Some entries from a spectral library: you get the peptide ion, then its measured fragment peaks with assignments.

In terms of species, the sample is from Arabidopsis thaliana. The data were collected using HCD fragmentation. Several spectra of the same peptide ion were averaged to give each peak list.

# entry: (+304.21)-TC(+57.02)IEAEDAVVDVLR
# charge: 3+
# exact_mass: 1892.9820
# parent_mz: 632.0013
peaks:
102.055; 53 E immonium / 109.446; 38 / 109.453; 20 / 133.042; 28 C(cam) immonium / 136.076; 20 /
141.093; 16 / 145.108; 16 / 158.091; 21 y1-NH3 / 171.147; 16 / 173.091; 17 internal EA-CO /
173.127; 24 / 175.118; 100 y1 / 185.164; 22 / 201.086; 20 internal EA / 201.183; 43 /
203.182; 22 / 215.101; 24 internal VD / 219.193; 25 / 271.175; 35 y2-NH3 / 274.643; 20 /
305.206; 16 whole tag / 314.169; 33 internal IEA / 316.112; 20 internal AED / 362.228; 17 / 387.270; 86 y3 /
388.247; 45 / 406.256; 33 b1 / 418.292; 28 / 451.310; 25 / 475.276; 42 /
502.295; 37 y4 / 538.291; 21 a2 / 566.285; 93 b2 / 601.368; 62 y5 / 651.377; 24 a3 /
679.367; 44 b3 / 700.434; 37 y6 / 771.469; 44 y7 / 808.410; 52 b4 / 886.502; 24 y8
$$$$
Conf.: high

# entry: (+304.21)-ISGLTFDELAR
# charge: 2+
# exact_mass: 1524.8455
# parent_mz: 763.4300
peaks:
139.086; 8 / 141.092; 12 / 143.099; 10 / 145.100; 17 / 145.107; 15 /
158.092; 24 y1-NH3 / 159.090; 10 / 175.118; 99 y1 / 201.184; 37 / 203.183; 13 /
205.189; 12 / 215.139; 12 internal LT / 219.195; 10 / 221.127; 11 / 229.128; 21 y2-NH3 /
243.132; 9 internal EL / 245.077; 15 internal DE / 246.154; 15 y2 / 258.144; 12 internal SGL / 263.102; 11 internal FD /
304.224; 12 / 305.211; 11 whole tag / 341.181; 18 / 342.211; 8 y3-NH3 / 344.166; 11 /
359.239; 39 y3 / 364.147; 20 internal TFD / 376.248; 11 / 390.299; 9 a1 / 392.142; 15 internal FDE /
418.292; 31 b1 / 470.270; 9 y4-H2O / 488.281; 100 y4 / 562.347; 14 b3 / 675.435; 8 b4 /
750.385; 15 y6 / 851.428; 17 y7 / 1021.522; 13 y9 / 1108.559; 29 y10 / 1221.644; 23
$$$$
Conf.: high

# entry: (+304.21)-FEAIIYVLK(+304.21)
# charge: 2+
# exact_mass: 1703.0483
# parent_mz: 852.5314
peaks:
136.076; 20 Y immonium / 141.094; 13 / 143.101; 13 / 201.184; 56 / 203.183; 30 /
205.190; 20 / 219.195; 23 / 221.194; 13 / 348.154; 13 / 434.174; 11 /
451.313; 29 y1 / 452.278; 35 b1 / 553.325; 13 a2 / 564.400; 13 y2 / 581.320; 65 b2 /
624.361; 14 a3 / 652.357; 100 b3 / 765.441; 67 b4 / 878.525; 33 b5
$$$$
Conf.: high